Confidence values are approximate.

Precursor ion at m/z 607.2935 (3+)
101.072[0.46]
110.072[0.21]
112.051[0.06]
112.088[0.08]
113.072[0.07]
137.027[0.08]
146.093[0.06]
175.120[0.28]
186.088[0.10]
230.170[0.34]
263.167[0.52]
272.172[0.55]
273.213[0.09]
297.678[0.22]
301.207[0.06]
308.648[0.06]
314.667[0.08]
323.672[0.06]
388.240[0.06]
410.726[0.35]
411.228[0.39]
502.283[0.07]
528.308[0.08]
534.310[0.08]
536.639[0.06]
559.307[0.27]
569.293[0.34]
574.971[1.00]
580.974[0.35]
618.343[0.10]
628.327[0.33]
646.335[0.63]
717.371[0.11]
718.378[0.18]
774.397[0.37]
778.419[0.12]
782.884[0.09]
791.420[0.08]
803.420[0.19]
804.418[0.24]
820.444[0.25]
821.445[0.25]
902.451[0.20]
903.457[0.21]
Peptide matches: {"[TMT6plex]-ASGGGSAGQPES[Phospho]PRPR": "99%"}
Mods: a TMT 6/10/11-plex tag on the N-terminus and phosphorylation on S12; Elemental formula: C68[13C]4H120N24[15N]O28P; Species: Mus musculus
Identified fragments:
- 646.335: b6
- 272.172: y2
- 263.167: y4^2
- 101.072: imm Q
- 774.397: b8
- 410.726: y7-H3PO4^2
- 230.170: whole tag
- 628.327: b6-H2O
- 175.120: y1
- 559.307: b5
- 821.445: y7-H3PO4+i
- 820.444: y7-H3PO4
- 297.678: y5-H3PO4^2
- 903.457: b9+i
- 902.451: b9
- 717.371: b7
- 618.343: a6
- 186.088: int(GQ)
- 273.213: a1
- 112.088: imm R-NH3
- 502.283: b4
- 388.240: b2
- 301.207: b1

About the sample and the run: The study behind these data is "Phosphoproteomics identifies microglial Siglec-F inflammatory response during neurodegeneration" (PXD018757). Origin (species): Mus musculus. Conditions of this sample: method: TMT labelled, phosphopeptide enrichment, LC-MS/MS. The digestion used trypsin. Fragmented by HCD.